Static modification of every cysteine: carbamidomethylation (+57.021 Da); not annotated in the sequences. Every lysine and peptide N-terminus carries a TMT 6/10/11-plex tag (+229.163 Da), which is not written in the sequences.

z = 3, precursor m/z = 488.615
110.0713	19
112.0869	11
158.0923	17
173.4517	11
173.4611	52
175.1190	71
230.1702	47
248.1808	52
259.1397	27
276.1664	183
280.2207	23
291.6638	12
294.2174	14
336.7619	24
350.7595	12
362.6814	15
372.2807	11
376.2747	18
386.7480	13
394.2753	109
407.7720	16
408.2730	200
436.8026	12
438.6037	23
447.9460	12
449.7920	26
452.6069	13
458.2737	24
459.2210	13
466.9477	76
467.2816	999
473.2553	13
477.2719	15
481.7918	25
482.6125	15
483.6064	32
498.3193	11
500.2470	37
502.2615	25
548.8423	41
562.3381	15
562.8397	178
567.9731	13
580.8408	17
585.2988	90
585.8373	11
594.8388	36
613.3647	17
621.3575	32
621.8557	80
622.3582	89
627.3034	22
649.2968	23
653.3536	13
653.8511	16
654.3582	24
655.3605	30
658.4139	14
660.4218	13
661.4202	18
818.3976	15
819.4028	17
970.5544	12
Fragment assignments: 112.09 [imm R-NH3] | 158.09 [y1-NH3] | 175.12 [y1] | 230.17 [whole tag] | 259.14 [y2-NH3] | 276.17 [y2] | 294.22 [b1++] | 350.76 [b2++] | 408.27 [b3++] | 467.28 [precursor-CH4SO+++] | 481.79 [b4++] | 482.61 [precursor-H2O+++] | 502.26 [y4] | 585.30 [y5-CH4SO] | 585.84 [b6-H2O++] | 594.84 [b6++] | 649.30 [y5]
Putative peptide: KLDM(+15.99)PETR [0.99]
Theoretical neutral mass: 1462.8219 Da
From protein: Protein SPMIP1 (SPMIP1, A0A1B0GUX0)
Location: 118-125
Taxon: Homo sapiens
Observed mass: 1462.823 Da

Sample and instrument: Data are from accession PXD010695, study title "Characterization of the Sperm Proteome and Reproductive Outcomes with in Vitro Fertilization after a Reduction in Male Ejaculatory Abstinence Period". The origin of the sample is Homo sapiens. The sample: material: sperm from semen; clinical group: normal. For digestion, trypsin was used. Fragmentation by HCD; spectra measured on Orbitrap Fusion.